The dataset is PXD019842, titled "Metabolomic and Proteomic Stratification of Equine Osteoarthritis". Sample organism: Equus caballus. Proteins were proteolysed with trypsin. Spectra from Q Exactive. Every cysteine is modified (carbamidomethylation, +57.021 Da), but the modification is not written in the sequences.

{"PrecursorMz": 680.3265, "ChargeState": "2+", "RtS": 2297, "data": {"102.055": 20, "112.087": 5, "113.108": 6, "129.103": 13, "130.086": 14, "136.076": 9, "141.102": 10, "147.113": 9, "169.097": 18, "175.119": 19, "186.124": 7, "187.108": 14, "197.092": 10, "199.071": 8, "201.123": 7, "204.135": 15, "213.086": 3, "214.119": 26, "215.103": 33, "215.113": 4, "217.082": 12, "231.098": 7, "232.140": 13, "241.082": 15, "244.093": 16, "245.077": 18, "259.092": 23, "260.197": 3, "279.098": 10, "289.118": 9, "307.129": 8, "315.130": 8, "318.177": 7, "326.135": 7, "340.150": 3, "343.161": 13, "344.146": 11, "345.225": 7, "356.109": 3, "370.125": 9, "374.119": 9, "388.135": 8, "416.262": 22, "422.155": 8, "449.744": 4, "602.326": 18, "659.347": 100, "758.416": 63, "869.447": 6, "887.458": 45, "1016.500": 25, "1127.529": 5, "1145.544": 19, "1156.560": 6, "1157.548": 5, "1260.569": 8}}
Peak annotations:
immonium E	102.055
immonium R-NH3	112.087
y1	175.119
a2	187.108
b2-H2O	197.092
internal-VGG	214.119
b2	215.103
y2-NH3	215.113
internal-N(deam)E-CO	217.082
internal-EE-CO	231.098
y2	232.140
internal-EE-H2O	241.082
internal-GGE	244.093
internal-N(deam)E	245.077
internal-EE	259.092
internal-GGEA	315.130
b3-H2O	326.135
internal-EVGG	343.161
b3	344.146
y3	345.225
internal-N(deam)EE-H2O	356.109
internal-EEE-H2O	370.125
internal-N(deam)EE	374.119
internal-EEE	388.135
y4	416.262
y6	602.326
y7	659.347
y8	758.416
y9-H2O	869.447
y9	887.458
y10	1016.500
y11-H2O	1127.529
y11	1145.544
y12	1260.569
Rank 1: VN(deam)EEEVGGEALGR [almost certain, 98%]
Modified residues: deamidation on N2; Molecular formula: C55H90N16O24; Mass error: +5.2 ppm; Share of listed intensity explained: 78%; Protein match: Hemoglobin subunit beta (HBB, P02062); Location: 18-30; Taxon: Equus caballus; Observed mass: 1358.638 Da